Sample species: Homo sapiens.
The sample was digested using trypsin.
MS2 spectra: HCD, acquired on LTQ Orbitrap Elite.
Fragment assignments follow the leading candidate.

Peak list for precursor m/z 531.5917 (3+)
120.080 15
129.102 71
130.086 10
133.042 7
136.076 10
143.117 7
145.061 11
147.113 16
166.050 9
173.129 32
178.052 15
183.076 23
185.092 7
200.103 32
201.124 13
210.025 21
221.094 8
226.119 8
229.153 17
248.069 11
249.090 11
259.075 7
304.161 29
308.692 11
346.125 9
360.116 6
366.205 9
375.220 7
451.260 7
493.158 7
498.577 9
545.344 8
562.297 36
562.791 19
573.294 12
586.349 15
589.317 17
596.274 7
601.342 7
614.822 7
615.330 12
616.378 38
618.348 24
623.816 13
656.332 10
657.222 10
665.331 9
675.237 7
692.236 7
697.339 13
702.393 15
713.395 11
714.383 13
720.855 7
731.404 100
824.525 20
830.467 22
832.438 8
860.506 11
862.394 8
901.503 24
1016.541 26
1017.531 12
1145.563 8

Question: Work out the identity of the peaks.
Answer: {"147.113": "y1", "545.344": "y4", "616.378": "y5", "308.692": "y5 2+", "731.404": "y6", "366.205": "y6 2+", "830.467": "y7", "901.503": "y8", "451.260": "y8 2+", "1016.541": "y9", "1145.563": "y10", "573.294": "y10 2+", "623.816": "y11 2+", "697.339": "y12 2+", "200.103": "b2", "129.102": "y1-H2O", "130.086": "y1-NH3", "713.395": "y6-H2O", "714.383": "y6-NH3", "614.822": "y11-H2O 2+", "665.331": "y12-CH4SO 2+", "183.076": "b2-NH3", "675.237": "b6-NH3", "221.094": "internal M[+15.9949]T-CO", "249.090": "internal M[+15.9949]T", "346.125": "internal TED", "493.158": "internal M[+15.9949]TED"}

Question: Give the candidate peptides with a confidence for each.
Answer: AQM[+15.9949]TEDAVDAERLK - 0.99

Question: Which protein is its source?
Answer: Complement C3 (C3, P01024), residues 988 to 1001.

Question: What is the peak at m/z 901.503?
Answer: The annotation at m/z 901.503 is y8, which stands for the last 8 residues (AVDAERLK), charge 1+.

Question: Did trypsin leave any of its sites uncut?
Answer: n = 1; after R12.

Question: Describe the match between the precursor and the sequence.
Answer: Calculated m/z 531.5910 implies an error of +1.3 ppm.